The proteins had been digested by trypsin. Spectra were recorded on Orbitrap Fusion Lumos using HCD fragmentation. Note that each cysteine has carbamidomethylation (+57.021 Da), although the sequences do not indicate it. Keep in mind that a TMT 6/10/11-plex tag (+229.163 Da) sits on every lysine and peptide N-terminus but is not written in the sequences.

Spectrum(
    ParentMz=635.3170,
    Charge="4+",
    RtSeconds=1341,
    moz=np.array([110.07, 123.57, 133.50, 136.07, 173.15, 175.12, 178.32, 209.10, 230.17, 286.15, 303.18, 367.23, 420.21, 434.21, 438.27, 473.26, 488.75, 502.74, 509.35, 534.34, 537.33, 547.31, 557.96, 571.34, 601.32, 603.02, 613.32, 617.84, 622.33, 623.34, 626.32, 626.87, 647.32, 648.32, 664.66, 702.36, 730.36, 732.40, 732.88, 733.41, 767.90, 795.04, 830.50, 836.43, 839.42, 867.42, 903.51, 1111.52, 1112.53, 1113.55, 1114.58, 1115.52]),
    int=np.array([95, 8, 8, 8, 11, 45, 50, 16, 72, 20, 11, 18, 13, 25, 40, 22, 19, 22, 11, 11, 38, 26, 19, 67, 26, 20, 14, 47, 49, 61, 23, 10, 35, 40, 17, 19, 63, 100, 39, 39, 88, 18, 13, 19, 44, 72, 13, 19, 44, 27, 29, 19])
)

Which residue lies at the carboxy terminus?
Arginine (R).

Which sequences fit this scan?
NEQEHHAGGDSQKDIMQR 0.99

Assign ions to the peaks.
  175.12 y1
  303.18 y2
  434.21 y3
  547.31 y4
  617.84 y8++
  767.90 y12++
  836.43 y13++
  557.96 y13+++
  473.26 b2
  601.32 b3
  730.36 b4
  867.42 b5
  502.74 b6++
  626.32 b13+++
  664.66 b14+++
  702.36 b15+++
  286.15 y2-NH3
  839.42 a5
  209.10 internal-HA
  110.07 Imm-H
  230.17 whole tag

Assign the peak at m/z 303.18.
m/z 303.18 represents y2, namely the last 2 residues (QR), charge 1+.

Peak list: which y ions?
y1, y2, y3, y4, y8, y12 and y13.